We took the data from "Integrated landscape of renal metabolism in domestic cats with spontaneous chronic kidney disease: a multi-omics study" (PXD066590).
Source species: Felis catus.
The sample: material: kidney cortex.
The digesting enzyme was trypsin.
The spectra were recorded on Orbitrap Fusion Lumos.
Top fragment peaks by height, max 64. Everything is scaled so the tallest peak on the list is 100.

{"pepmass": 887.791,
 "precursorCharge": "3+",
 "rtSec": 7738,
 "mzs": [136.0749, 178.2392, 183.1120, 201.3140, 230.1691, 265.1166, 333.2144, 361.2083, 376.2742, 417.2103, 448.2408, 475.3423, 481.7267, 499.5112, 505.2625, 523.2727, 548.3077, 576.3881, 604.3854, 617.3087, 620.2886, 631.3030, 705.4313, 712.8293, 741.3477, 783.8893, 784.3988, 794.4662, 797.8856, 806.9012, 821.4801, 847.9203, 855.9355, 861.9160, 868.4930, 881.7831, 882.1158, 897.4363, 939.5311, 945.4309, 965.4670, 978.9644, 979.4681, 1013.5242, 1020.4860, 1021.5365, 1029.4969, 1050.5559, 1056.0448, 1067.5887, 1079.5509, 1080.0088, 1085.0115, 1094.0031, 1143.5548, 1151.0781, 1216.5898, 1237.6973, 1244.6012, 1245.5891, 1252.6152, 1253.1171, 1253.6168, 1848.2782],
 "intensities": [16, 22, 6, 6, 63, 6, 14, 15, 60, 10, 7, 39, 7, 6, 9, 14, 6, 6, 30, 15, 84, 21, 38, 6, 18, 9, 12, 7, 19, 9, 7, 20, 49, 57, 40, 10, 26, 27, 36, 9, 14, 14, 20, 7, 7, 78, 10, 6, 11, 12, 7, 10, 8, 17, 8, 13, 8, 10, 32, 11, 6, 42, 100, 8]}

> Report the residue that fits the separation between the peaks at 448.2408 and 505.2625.
The gap equals 57.0217 and corresponds to glycine (G), which has a residue mass of 57.0215.

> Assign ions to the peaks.
376.27 is y1 | 475.34 is y2 | 604.39 is y3 | 705.43 is y4 | 868.49 is y5 | 939.53 is y6 | 1067.59 is y7 | 1237.70 is y9 | 1021.54 is y16++ | 1151.08 is y19++ | 361.21 is b1 | 448.24 is b2 | 505.26 is b3 | 620.29 is b4 | 417.21 is b6++ | 481.73 is b7++ | 631.30 is b10++ | 712.83 is b11++ | 741.35 is b12++ | 797.89 is b13++ | 861.92 is b14++ | 897.44 is b15++ | 978.96 is b16++ | 1029.50 is b17++ | 1094.00 is b18++ | 1143.55 is b19++ | 1050.56 is y7-NH3 | 945.43 is b7-NH3 | 1020.49 is b17-H2O++ | 1085.01 is b18-H2O++ | 333.21 is a1 | 881.78 is precursor-H2O+++ | 882.12 is precursor-NH3+++ | 265.12 is internal-YT | 136.07 is imm Y | 230.17 is intact tag | 979.47 is b16++ isotope

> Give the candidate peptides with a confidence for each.
[+229.1629]-MSGN[+0.9840]GRELGEYGLQAYTEVK[+229.1629]
Certainty: 99%